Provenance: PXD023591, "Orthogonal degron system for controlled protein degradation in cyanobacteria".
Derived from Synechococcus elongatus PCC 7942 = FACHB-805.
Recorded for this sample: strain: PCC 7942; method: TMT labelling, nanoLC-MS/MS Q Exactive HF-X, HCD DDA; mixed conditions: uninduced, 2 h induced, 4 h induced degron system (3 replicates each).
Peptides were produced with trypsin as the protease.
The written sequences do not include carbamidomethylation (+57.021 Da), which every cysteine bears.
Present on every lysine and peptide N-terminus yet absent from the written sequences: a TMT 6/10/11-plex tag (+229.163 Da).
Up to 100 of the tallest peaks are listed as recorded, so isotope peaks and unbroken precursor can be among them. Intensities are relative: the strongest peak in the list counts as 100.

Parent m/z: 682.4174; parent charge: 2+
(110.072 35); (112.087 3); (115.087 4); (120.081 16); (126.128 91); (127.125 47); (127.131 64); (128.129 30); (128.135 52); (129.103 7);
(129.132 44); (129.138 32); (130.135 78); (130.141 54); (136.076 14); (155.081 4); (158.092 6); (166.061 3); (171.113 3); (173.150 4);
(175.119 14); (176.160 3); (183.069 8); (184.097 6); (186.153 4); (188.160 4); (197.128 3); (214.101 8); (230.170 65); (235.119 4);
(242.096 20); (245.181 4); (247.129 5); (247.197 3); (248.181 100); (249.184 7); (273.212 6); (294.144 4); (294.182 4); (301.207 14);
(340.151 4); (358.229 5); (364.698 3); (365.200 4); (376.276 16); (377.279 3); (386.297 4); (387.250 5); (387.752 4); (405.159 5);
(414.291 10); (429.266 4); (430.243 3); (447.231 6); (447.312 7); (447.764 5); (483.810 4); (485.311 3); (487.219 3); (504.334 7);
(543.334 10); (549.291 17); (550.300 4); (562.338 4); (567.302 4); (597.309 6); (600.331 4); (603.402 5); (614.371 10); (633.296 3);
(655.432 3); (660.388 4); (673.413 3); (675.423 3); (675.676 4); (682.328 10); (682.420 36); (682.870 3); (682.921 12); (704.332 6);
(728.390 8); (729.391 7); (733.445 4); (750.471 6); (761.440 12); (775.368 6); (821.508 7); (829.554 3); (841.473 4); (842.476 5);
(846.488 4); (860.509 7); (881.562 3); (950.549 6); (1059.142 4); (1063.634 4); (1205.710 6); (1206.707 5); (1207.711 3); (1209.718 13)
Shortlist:
1) AIEAFVQK (99%)
PTMs: only the fixed ones
Molecular formula: C58[13C]8H108N12[15N]2O16
Share of listed intensity explained: 60%
Bonds covered: 7 of 7
Protein: Branched-chain-amino-acid aminotransferase (ilvE, Q31PG0)
Position in protein: 82-89
Assignments: immonium F = 120.081, tag reporter = 126.128, tag reporter = 127.125, tag reporter = 127.131, tag reporter = 128.129, tag reporter = 128.135, tag reporter = 129.132, tag reporter = 129.138, tag reporter = 130.135, tag reporter = 130.141, cleaved tag = 230.170, a1 = 273.212, b1 = 301.207, y1 = 376.276, y1 isotope = 377.279, a2 = 386.297, b2 = 414.291, y2 = 504.334, b3 = 543.334, y3 = 603.402, b4 = 614.371, prec-H2O 2+ = 673.413, prec 2+ = 682.420, prec 2+ isotope = 682.921, y4-NH3 = 733.445, y4 = 750.471, b5 = 761.440, y5 = 821.508, b6 = 860.509, y6 = 950.549, y7 = 1063.634